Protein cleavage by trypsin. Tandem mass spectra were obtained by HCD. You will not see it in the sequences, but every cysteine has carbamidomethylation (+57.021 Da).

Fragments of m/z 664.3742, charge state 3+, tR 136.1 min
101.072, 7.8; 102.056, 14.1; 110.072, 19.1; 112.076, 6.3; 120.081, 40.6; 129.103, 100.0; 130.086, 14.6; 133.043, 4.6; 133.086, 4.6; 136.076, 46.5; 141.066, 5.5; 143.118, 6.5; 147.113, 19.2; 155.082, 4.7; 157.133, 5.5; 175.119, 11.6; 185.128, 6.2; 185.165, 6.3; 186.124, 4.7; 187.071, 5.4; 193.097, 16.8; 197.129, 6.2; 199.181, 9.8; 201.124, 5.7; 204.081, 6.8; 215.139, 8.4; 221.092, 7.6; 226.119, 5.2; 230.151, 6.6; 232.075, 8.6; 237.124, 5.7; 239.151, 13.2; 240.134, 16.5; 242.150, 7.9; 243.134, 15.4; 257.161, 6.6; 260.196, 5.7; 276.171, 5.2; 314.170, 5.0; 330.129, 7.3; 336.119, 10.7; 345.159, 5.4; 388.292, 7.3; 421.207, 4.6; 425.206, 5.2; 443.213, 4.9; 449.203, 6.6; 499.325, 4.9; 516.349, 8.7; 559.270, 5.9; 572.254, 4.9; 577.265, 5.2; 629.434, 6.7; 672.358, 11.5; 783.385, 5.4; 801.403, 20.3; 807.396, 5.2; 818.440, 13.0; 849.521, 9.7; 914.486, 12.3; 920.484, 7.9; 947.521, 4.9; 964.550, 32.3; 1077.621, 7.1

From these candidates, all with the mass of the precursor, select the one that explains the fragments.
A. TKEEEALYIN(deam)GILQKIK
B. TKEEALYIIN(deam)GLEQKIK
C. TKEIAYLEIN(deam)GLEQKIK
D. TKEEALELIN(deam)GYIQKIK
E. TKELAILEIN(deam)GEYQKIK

TKEEALELIN(deam)GYIQKIK, option D. Looking at matched b and y ions, we get 7 for A, 7 for B, 5 for C, 13 for D and 5 for E.

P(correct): 99%
Fragment matches: 101.07 Q immonium; 102.06 E immonium; 129.10 y1-H2O; 130.09 y1-NH3; 136.08 Y immonium; 147.11 y1; 230.15 b2; 260.20 y2; 314.17 int EAL; 330.13 int EEA; 336.12 int N(deam)GY; 388.29 y3; 443.21 int EEAL; 449.20 int IN(deam)GY; 499.33 y4-NH3; 516.35 y4; 559.27 b5; 629.43 y5; 672.36 b6; 783.39 b7-H2O; 801.40 b7; 849.52 y7; 914.49 b8; 947.52 y8-NH3; 964.55 y8; 1077.62 y9